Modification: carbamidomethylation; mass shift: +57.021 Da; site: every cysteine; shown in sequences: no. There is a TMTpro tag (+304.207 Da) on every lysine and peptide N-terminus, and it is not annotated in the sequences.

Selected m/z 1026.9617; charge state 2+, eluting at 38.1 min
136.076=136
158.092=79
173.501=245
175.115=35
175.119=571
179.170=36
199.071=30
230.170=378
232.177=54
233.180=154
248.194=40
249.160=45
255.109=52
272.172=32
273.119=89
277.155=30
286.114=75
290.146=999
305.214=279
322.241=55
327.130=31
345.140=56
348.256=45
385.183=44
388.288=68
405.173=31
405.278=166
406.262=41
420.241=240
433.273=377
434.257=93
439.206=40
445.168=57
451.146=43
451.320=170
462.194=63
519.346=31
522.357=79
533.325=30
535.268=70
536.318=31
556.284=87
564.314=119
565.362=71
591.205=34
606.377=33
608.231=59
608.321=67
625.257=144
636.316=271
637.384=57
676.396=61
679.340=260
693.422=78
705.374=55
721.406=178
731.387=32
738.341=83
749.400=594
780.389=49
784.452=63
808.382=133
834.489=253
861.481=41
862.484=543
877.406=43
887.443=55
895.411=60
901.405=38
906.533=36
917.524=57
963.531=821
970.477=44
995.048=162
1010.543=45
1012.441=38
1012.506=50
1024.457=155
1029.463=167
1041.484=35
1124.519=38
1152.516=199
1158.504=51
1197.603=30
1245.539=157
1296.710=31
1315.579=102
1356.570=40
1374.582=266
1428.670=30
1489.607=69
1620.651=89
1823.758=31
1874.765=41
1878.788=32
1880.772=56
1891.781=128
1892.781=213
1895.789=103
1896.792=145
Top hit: QMDESEQYLYGDDR (prob. 99%)
PTMs: only the fixed ones; Calculated monoisotopic mass: 2051.9067 Da; Error: +1.1 ppm; Cleavages seen: 13 of 13; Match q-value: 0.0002; Neutral mass: 2051.909 Da
Fragment ions: 175.119 -> y1 +R, 290.146 -> y2 +D, 405.173 -> y3 +D, 462.194 -> y4 +G, 625.257 -> y5 +Y, 738.341 -> y6 +L, 901.405 -> y7 +Y, 1029.463 -> y8 +Q, 1158.504 -> y9 +E, 1245.539 -> y10 +S, 1374.582 -> y11 +E, 1489.607 -> y12 +D, 1620.651 -> y13 +M, 433.273 -> b1 +Q, 564.314 -> b2 +M, 679.340 -> b3 +D, 808.382 -> b4 +E, 895.411 -> b5 +S, 1024.457 -> b6 +E, 1152.516 -> b7 +Q, 1315.579 -> b8 +Y, 1428.670 -> b9 +L, 1878.788 -> b13, 158.092 -> y1-NH3, 273.119 -> y2-NH3, 445.168 -> y4-NH3, 608.231 -> y5-NH3, 1012.441 -> y8-NH3, 1356.570 -> y11-H2O, 877.406 -> b5-H2O, 405.278 -> a1, 536.318 -> a2, 780.389 -> a4, 1124.519 -> a7, 249.160 -> internal-YL-CO, 277.155 -> internal-YL, 327.130 -> internal-SEQ-H2O, 345.140 -> internal-SEQ, 451.146 -> internal-YGDD, 136.076 -> Imm-Y, 305.214 -> tag ion

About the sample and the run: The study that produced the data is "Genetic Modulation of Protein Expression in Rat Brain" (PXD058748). The material is from Rattus norvegicus. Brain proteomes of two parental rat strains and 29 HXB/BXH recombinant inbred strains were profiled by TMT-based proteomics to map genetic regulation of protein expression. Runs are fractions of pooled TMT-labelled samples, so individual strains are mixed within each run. Sample details: material: whole brain. The digestion used trypsin. Mass spectrometer: Orbitrap Fusion. Fragmentation method: HCD.